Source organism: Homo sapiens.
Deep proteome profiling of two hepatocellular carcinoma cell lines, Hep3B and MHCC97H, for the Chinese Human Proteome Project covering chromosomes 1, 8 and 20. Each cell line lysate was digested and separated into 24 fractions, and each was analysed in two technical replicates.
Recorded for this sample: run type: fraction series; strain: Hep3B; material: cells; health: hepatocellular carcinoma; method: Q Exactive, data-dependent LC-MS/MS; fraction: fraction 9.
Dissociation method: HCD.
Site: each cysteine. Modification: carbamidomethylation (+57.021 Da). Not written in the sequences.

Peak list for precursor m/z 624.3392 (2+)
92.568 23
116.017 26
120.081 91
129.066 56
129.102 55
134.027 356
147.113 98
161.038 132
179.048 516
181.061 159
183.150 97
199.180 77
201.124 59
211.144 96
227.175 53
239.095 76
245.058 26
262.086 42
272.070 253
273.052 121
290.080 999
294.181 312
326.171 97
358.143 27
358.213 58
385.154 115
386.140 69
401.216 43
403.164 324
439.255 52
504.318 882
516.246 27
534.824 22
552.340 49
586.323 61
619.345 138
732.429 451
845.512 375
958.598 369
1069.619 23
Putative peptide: CQ(deam)LILDPIFK
Assignment confidence: 99%
PTMs: deamidation on Q2; Chemical formula: C58H94N12O16S; Mass error: +0.6 ppm; Explained intensity: 76%; Measured neutral mass: 1246.664 Da; Residues whose order the peaks leave open: C1-Q2, P7-I8
Identified fragments:
92.568 23 unknown
116.017 26 unknown
120.081 91 immonium F
129.066 56 unknown
129.102 55 y1-H2O
134.027 356 unknown
147.113 98 y1
161.038 132 unknown
179.048 516 unknown
181.061 159 unknown
183.150 97 internal PI-CO
199.180 77 internal LI-CO
201.124 59 unknown
211.144 96 internal PI
227.175 53 internal LI
239.095 76 unknown
245.058 26 unknown
262.086 42 a2
272.070 253 b2-H2O
273.052 121 b2-NH3
290.080 999 b2
294.181 312 y2
326.171 97 internal LDP
358.143 27 unknown
358.213 58 internal PIF
385.154 115 b3-H2O
386.140 69 b3-NH3
401.216 43 unknown
403.164 324 b3
439.255 52 internal ILDP
504.318 882 y4
516.246 27 b4
534.824 22 unknown
552.340 49 unknown
586.323 61 unknown
619.345 138 y5
732.429 451 y6
845.512 375 y7
958.598 369 y8
1069.619 23 y9-H2O